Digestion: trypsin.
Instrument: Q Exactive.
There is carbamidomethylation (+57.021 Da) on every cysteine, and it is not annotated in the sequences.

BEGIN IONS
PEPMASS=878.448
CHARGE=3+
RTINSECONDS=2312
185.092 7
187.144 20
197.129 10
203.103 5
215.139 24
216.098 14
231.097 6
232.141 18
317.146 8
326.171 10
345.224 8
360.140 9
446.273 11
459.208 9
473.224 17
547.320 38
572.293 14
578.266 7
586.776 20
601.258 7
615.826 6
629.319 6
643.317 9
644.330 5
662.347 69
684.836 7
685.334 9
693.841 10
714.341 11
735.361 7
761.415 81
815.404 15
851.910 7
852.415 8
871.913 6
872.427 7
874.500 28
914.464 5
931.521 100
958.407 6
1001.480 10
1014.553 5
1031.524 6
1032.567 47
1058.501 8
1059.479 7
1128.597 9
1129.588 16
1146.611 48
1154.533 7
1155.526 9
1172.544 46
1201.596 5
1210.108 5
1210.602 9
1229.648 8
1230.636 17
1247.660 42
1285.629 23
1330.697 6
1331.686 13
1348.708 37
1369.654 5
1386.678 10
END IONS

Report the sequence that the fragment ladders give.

The uncharged mass of the precursor at m/z 878.448 (3+) is 2632.322 Da.

Beginning at water plus a proton (19.018), read the y ions from the C-terminus:
y2 232.141: +213.123 = possibly G + R, or N + V (order not shown)
y3 345.224: +113.083 = L/I
y4 446.273: +101.049 = T
y5 547.320: +101.047 = T
y6 662.347: +115.027 = D
y7 761.415: +99.068 = V
y8 874.500: +113.085 = L/I
y9 931.521: +57.021 = G
y10 1032.567: +101.046 = T
y11 1146.611: +114.044 = N
y12 1247.660: +101.049 = T
y13 1348.708: +101.048 = T
Remainder from the last y ion to MH+: 1284.62 = an unassigned stretch

b-ion ladder, read starting at the N-terminus, from a single proton (1.007):
b2 215.139: +214.132 = possibly L/I + T (order not shown)
b4 473.224: +258.085 = possibly E + E
b5 572.293: +99.069 = V
b? 1001.480: +429.187 = an unassigned stretch
b? 1058.501: +57.021 = G
b? 1172.544: +114.043 = N
b? 1285.629: +113.085 = L/I
b? 1386.678: +101.049 = T

These singly charged ions give only part of the sequence: [214.132][258.085]V[429.187]GNLTTNTGLVDTTL[213.123]. L stands for leucine or isoleucine, which have the same mass.

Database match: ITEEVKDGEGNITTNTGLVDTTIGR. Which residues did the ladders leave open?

IT weighs 214.132, for the gap of 214.132.
EE weighs 258.085, for the gap of 258.085.
KDGE weighs 429.186, for the gap of 429.187.
GR weighs 213.123, for the gap of 213.123.
The peptide's calculated mass is 2632.319 Da.

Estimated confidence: 99%
Labelled peaks: [(185.09, "internal TT-H2O"), (187.14, "a2"), (197.13, "b2-H2O"), (203.10, "internal TT"), (215.14, "b2"), (216.10, "internal TN"), (231.10, "internal TE"), (232.14, "y2"), (317.15, "internal TTN"), (326.17, "b3-H2O"), (345.22, "y3"), (360.14, "internal TEE"), (446.27, "y4"), (459.21, "internal TEEV"), (473.22, "b4"), (547.32, "y5"), (572.29, "b5"), (578.27, "b11-NH3²⁺"), (586.78, "b11²⁺"), (615.83, "y12-NH3²⁺"), (643.32, "b12²⁺"), (644.33, "y6-H2O"), (662.35, "y6"), (684.84, "b13-H2O²⁺"), (685.33, "b13-NH3²⁺"), (693.84, "b13²⁺"), (735.36, "b14-H2O²⁺"), (761.42, "y7"), (851.91, "b16²⁺"), (852.42, "b16²⁺ isotope"), (871.91, "b17-NH3²⁺"), (872.43, "b17-NH3²⁺ isotope"), (874.50, "y8"), (931.52, "y9"), (1001.48, "b9"), (1014.55, "y10-H2O"), (1031.52, "y20²⁺"), (1032.57, "y10"), (1058.50, "b10"), (1128.60, "y11-H2O"), (1129.59, "y11-NH3"), (1146.61, "y11"), (1154.53, "b11-H2O"), (1155.53, "b11-NH3"), (1172.54, "b11"), (1201.60, "b23²⁺"), (1210.11, "y23²⁺"), (1210.60, "y23²⁺ isotope"), (1229.65, "y12-H2O"), (1230.64, "y12-NH3"), (1247.66, "y12"), (1285.63, "b12"), (1330.70, "y13-H2O"), (1331.69, "y13-NH3"), (1348.71, "y13"), (1369.65, "b13-NH3"), (1386.68, "b13")]